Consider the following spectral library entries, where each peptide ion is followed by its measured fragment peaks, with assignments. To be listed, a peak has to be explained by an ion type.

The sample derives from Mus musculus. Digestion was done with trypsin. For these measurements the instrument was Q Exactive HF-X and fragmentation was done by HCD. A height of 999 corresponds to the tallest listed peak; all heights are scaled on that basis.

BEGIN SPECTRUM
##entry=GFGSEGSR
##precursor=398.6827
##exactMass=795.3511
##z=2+
         m/z       height   Annotation
      60.045          329        imm S
     120.081          670        imm F
     175.119          262           y1
     177.103          999           a2
     205.098          177           b2
     319.173          130           y3
     448.215           75           y4
     535.253          103           y5
     592.269          527           y6
END SPECTRUM
Probability correct: 0.99

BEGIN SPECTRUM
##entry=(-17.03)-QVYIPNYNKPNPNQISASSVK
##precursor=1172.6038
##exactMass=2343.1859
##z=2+
         m/z       height   Annotation
     212.103          239       int PN
     246.181           80           y2
     333.213          105           y3
     346.176           73           a3
     374.170          386           b3
     375.167          306      int PNY
     420.244          165           y4
     459.260          255           a4
     487.255          210           b4
     489.208          260     int PNYN
     491.283          103           y5
     578.314          302           y6
     617.303          418    int PNYNK
     691.397          112           y7
     819.455           48           y8
     823.923           58      y15(2+)
     861.416           69           b7
     920.962          185   y17-17(2+)
     929.476          999      y17(2+)
    1030.550          295          y10
    1164.095          149     p-17(2+)
    1224.620           54       y12-17
    1241.647          953          y12
    1314.648           78          b11
    1369.742          153          y13
    1483.787          161          y14
    1525.730           52          b13
    1840.923          133       y17-17
    1857.956          535          y17
END SPECTRUM
Probability correct: 0.99